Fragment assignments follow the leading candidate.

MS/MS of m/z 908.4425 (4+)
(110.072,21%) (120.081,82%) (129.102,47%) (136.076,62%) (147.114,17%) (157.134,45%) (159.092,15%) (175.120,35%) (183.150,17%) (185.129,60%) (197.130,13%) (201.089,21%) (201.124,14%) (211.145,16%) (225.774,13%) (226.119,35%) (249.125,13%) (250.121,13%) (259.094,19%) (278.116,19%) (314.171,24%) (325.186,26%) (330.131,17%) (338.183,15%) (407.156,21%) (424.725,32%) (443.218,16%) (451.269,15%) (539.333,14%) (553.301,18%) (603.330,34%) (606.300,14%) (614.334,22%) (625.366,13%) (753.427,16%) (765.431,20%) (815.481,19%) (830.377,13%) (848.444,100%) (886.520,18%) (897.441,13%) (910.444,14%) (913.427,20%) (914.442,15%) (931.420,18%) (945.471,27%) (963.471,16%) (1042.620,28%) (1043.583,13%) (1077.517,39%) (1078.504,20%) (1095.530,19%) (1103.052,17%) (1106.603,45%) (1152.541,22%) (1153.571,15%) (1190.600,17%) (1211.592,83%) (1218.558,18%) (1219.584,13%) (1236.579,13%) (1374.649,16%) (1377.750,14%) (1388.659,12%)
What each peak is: y1+ +R at 175.120, y2+ +Y at 338.183, y3+ +L at 451.269, y4+ +Y at 614.334, y6+ +PH at 848.444, y6++ at 424.725, y7+ +D at 963.471, y8+ +N at 1077.517, y9+ +I at 1190.600, y15++ at 945.471, b2+ +LA at 185.129, b3+ +E at 314.171, b4+ +E at 443.218, y11-CH4SO+ at 1388.659, a2+ at 157.134, internal-IP-CO at 183.150, internal-AE at 201.089, internal-IP at 211.145, internal-PQ at 226.119, internal-EE at 259.094, internal-PQV at 325.186, internal-AEE at 330.131, internal-PQVLD at 553.301, H immonium at 110.072, F immonium at 120.081, Y immonium at 136.076, W immonium at 159.092
Candidate: LAEEFGPTWAM(+15.99)EHIIPQVLDM(+15.99)INDPHYLYR
Reliability: good
Monoisotopic mass: 3629.7323 Da | Cleavages seen: 12 of 29 | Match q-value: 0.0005 | Order taken from the database: L1-A2, F5-I15, P16-M21, P25-H26

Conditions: Digestion of the proteins employed trypsin. The fragments were produced by HCD.